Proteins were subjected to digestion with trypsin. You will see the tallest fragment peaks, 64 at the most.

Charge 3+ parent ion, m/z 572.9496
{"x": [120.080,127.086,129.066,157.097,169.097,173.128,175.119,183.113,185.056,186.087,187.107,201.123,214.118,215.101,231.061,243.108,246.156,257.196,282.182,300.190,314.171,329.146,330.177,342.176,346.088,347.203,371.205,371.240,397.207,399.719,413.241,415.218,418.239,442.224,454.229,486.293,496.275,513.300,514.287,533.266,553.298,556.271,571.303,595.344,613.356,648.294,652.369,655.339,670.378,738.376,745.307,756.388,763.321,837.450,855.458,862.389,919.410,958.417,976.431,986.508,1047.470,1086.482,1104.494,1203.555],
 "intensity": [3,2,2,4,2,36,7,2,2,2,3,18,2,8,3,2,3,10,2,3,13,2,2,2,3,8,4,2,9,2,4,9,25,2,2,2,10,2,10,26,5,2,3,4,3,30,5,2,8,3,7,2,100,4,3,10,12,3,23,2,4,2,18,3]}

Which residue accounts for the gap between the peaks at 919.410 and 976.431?
Here the gap is 57.021, a match for glycine (G) with its residue mass of 57.021.

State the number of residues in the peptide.
It contains 18 residues.

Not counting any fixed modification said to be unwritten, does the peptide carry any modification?
None to report.

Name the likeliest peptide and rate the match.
{"TVVDVVGAGGVDDDATAR": 0.99}

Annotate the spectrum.
y1 +R at 175.12 | y2 +A at 246.16 | y3 +T at 347.20 | y4 +A at 418.24 | y5 +D at 533.27 | y6 +D at 648.29 | y7 +D at 763.32 | y8 +V at 862.39 | y9 +G at 919.41 | y10 +G at 976.43 | y11 +A at 1047.47 | y12 +G at 1104.49 | y13 +V at 1203.56 | b2 +TV at 201.12 | b3 +V at 300.19 | b4 +D at 415.22 | b5 +V at 514.29 | b6 +V at 613.36 | b7 +G at 670.38 | b10 +AGG at 855.46 | y3-NH3 at 330.18 | y7-H2O at 745.31 | y10-H2O at 958.42 | y12-H2O at 1086.48 | b2-H2O at 183.11 | b3-H2O at 282.18 | b4-H2O at 397.21 | b5-H2O at 496.28 | b6-H2O at 595.34 | b7-H2O at 652.37 | b10-H2O at 837.45 | a2 at 173.13 | a5 at 486.29 | int. GA at 129.07 | int. VG at 157.10 | int. GAG at 186.09 | int. VD-CO at 187.11 | int. GGV at 214.12 | int. VD at 215.10 | int. DD at 231.06 | int. GAGG at 243.11 | int. VVD at 314.17 | int. GGVD at 329.15 | int. DDD at 346.09 | int. VVDV at 413.24

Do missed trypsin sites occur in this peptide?
No missed cleavages.